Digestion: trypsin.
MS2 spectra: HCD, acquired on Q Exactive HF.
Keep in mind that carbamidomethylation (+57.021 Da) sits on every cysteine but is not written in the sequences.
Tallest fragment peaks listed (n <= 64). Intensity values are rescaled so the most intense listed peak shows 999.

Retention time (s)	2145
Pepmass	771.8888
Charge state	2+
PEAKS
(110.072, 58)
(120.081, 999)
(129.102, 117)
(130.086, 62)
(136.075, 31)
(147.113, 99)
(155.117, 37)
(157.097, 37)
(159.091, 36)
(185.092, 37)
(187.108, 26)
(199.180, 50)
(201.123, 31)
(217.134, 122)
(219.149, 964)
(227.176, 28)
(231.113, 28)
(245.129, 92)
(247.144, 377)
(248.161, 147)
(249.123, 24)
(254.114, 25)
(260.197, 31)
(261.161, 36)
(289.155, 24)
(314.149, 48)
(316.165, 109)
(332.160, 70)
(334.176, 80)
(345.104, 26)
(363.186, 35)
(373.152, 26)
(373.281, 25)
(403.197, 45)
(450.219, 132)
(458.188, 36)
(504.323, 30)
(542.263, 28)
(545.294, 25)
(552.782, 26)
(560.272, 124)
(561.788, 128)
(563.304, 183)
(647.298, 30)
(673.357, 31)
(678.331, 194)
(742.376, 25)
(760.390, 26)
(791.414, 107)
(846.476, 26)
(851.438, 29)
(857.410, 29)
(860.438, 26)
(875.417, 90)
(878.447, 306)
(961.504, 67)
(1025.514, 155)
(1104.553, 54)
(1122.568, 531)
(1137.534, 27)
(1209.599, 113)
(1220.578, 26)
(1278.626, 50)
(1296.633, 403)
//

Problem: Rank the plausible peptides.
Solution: FVSSPFSLDLSDTK - very strong

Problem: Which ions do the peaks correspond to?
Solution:
120.081 → immonium F
129.102 → y1-H2O+
130.086 → y1-NH3+
147.113 → y1+
157.097 → int SP-CO
185.092 → int SP
187.108 → int VS
201.123 → int SL
217.134 → int PF-CO
219.149 → a2+
245.129 → int PF
247.144 → b2+
248.161 → y2+
314.149 → int SPF-H2O
316.165 → b3-H2O+
332.160 → int SPF
334.176 → b3+
363.186 → y3+
403.197 → b4-H2O+
450.219 → y4+
545.294 → y5-H2O+
552.782 → y10-H2O++
560.272 → int PFSLD
561.788 → y10++
563.304 → y5+
673.357 → int PFSLDL
678.331 → y6+
791.414 → y7+
860.438 → y8-H2O+
878.447 → y8+
1025.514 → y9+
1104.553 → y10-H2O+
1122.568 → y10+
1209.599 → y11+
1278.626 → y12-H2O+
1296.633 → y12+

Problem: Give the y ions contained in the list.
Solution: y1, y2, y3, y4, y5, y6, y7, y8, y9, y10, y11 and y12.